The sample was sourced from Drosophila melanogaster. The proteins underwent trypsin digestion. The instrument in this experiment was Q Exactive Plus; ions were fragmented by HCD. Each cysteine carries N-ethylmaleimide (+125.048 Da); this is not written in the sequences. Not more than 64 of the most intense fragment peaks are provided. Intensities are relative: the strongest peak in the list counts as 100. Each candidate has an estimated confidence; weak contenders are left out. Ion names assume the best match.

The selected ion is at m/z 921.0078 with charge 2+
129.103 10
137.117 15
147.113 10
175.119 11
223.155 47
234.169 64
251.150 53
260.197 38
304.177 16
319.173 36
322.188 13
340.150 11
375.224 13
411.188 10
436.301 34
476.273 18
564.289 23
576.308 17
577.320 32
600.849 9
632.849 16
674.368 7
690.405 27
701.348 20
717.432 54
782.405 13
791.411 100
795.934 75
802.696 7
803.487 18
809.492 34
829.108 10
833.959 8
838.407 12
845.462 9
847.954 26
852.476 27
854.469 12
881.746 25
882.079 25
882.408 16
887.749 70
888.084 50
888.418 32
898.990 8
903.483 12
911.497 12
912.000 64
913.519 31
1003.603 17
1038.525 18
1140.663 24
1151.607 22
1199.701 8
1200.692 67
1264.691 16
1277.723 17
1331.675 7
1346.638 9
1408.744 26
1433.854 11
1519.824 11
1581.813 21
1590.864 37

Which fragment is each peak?
129.103 [y1-H2O]; 147.113 [y1]; 223.155 [a2]; 251.150 [b2]; 260.197 [y2]; 304.177 [b3-H2O]; 322.188 [b3]; 375.224 [y3]; 476.273 [y4]; 564.289 [b6]; 576.308 [b11++]; 577.320 [y5]; 632.849 [b12++]; 674.368 [b13-H2O++]; 690.405 [y6]; 701.348 [b7]; 782.405 [b15-H2O++]; 791.411 [b15++]; 795.934 [y15++]; 803.487 [y7]; 838.407 [b8]; 847.954 [b16++]; 852.476 [y16++]; 912.000 [p-H2O++]; 1003.603 [y9]; 1038.525 [b10]; 1140.663 [y10]; 1151.607 [b11]; 1264.691 [b12]; 1277.723 [y11]; 1519.824 [y14]; 1581.813 [b15]; 1590.864 [y15]

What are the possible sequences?
HIAGGQHHTVILTTDLK
Chance of being right: 0.99

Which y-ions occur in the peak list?
y1, y2, y3, y4, y5, y6, y7, y9, y10, y11, y14, y15 and y16.

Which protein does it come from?
Regulator of chromosome condensation (Rcc1, P25171), residues 297 to 313.